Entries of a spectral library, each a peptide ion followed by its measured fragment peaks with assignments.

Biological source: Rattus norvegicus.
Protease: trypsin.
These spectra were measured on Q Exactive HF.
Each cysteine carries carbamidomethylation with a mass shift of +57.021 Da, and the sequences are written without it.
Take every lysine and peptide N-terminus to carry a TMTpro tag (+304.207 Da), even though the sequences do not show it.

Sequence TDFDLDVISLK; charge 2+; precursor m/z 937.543
> 110.0713/4%
> 120.0808/5% F immonium
> 230.1703/9%
> 233.1804/7%
> 305.2147/8% cleaved tag
> 348.2570/7%
> 388.2883/3%
> 406.2622/5% b1
> 451.3203/27% y1
> 521.2895/14% b2
> 564.4044/11% y2
> 605.3948/6%
> 651.4368/28% y3
> 668.3585/4% b3
> 764.5212/13% y4
> 783.3851/24% b4
> 863.5889/13% y5
> 864.4282/3%
> 880.4393/3%
> 896.4699/8% b5
> 978.6165/6% y6
> 1010.4871/3%
> 1011.4957/52% b6
> 1082.5709/3% a7
> 1086.6025/5%
> 1091.7010/9% y7
> 1110.5652/27% b7
> 1163.6135/3%
> 1223.6498/21% b8
> 1292.6725/7% b9-H2O
> 1310.6823/9% b9
> 1353.7970/5% y9
> 1405.7554/6% b10-H2O
> 1423.7683/4% b10
> 1694.9263/4%
> 1698.9382/4%
> 1712.9407/30%
> 1716.9536/31%
> 1856.0685/7%
> 1874.0779/100% parent
Confidence in the match: 0.99

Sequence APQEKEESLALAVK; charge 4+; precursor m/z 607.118
> 143.1179/6%
> 157.1335/7% internal LA-CO
> 185.1284/8% internal LA
> 230.1702/7%
> 245.6690/7%
> 305.2145/11% cleaved tag
> 310.1033/5%
> 328.1141/7%
> 376.2516/53% b1
> 388.2879/14%
> 451.3200/78% y1
> 550.3885/68% y2
> 562.3519/12% internal EK
> 601.3632/32% b3
> 621.4257/51% y3
> 691.3944/11% internal EKE
> 730.4060/23% b4
> 734.5100/21% y4
> 760.4166/8%
> 787.4617/5% internal PQEK
> 805.5466/8% y5
> 889.4592/5%
> 1145.6794/11% b5-NH3
> 1162.7076/100% b5
> 1274.7271/5% b6-NH3
> 1291.7502/52% b6
> 1316.7020/5%
> 1330.6833/5%
> 1420.7931/38% b7
> 1471.8013/6%
> 1479.8304/10% a8
> 1489.8147/99% b8-H2O
> 1507.8250/79% b8
> 1531.8135/10%
> 1592.9143/13% a9
> 1602.9005/12% b9-H2O
> 1620.9091/41% b9
> 1663.9539/5% a10
> 1691.9456/75% b10
> 1805.0312/9% b11
Confidence in the match: 0.99